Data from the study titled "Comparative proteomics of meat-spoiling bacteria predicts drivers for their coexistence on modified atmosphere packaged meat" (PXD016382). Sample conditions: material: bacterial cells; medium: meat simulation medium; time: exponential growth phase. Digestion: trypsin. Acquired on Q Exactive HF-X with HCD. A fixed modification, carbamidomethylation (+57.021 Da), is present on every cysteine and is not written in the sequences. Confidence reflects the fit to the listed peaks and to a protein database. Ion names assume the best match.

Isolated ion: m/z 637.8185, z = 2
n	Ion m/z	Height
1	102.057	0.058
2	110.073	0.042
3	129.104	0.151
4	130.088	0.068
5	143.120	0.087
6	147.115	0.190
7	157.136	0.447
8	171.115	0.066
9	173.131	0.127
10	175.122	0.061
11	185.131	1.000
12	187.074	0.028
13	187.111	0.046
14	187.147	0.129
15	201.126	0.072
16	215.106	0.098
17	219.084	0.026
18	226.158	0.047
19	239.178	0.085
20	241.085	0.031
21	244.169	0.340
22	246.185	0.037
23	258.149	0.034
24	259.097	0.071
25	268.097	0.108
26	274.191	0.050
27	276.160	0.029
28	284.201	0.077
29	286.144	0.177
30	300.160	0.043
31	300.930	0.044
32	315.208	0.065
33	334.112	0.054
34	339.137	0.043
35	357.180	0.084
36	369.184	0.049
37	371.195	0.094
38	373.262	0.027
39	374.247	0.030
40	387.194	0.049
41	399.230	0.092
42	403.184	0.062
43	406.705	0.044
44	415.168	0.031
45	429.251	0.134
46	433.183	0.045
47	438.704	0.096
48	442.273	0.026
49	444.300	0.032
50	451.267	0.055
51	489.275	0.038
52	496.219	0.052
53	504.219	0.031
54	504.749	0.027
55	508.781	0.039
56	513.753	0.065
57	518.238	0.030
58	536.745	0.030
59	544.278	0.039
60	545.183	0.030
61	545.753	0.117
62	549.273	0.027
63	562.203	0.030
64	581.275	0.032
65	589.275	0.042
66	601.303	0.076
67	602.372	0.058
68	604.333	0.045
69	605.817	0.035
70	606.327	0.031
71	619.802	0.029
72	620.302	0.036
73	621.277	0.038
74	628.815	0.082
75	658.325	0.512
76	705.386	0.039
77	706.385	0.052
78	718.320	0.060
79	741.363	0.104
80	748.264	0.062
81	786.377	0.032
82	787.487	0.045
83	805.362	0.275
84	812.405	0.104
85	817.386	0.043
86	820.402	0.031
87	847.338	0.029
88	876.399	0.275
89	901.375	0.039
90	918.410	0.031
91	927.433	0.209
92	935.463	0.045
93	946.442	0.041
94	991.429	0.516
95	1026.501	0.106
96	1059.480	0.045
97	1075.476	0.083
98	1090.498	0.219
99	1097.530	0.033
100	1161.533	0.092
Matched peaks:
m/z 147.115: y1 +K
m/z 244.169: y2 +P
m/z 315.208: y3 +A
m/z 429.251: y4 +N
m/z 544.278: y5 +D
m/z 601.303: y6 +G
m/z 658.325: y7 +G
m/z 805.362: y8 +M(+15.99)
m/z 403.184: y8(2+)
m/z 876.399: y9 +A
m/z 438.704: y9(2+)
m/z 991.429: y10 +D
m/z 496.219: y10(2+)
m/z 1090.498: y11 +V
m/z 545.753: y11(2+)
m/z 1161.533: y12 +A
m/z 581.275: y12(2+)
m/z 185.131: b2 +IA
m/z 284.201: b3 +V
m/z 399.230: b4 +D
m/z 129.104: y1-18
m/z 130.088: y1-17
m/z 226.158: y2-18
m/z 741.363: y8-64
m/z 812.405: y9-64
m/z 406.705: y9-64(2+)
m/z 927.433: y10-64
m/z 1026.501: y11-64
m/z 513.753: y11-64(2+)
m/z 536.745: y11-18(2+)
m/z 1097.530: y12-64
m/z 549.273: y12-64(2+)
m/z 157.136: a2
m/z 605.817: p-64(2+)
m/z 628.815: p-18(2+)
m/z 143.120: internal-AV-28
m/z 171.115: internal-AV
m/z 187.074: internal-DA
m/z 187.111: internal-VD-28
m/z 215.106: internal-VD
m/z 219.084: internal-AM(+15.99)
m/z 286.144: internal-AVD
m/z 334.112: internal-DAM(+15.99)
m/z 357.180: internal-AVDA
m/z 433.183: internal-VDAM(+15.99)
Proposed sequence: IAVDAM(+15.99)GGDNAPK
Confidence in the match: near certain
Alternative assignments: n/a
Modified residues: oxidation on M6; Elemental formula: C52H87N15O20S; Calculated monoisotopic mass: 1273.5973 Da; Matched intensity: 71%; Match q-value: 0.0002; Measured neutral mass: 1273.622 Da; Order taken from the database: none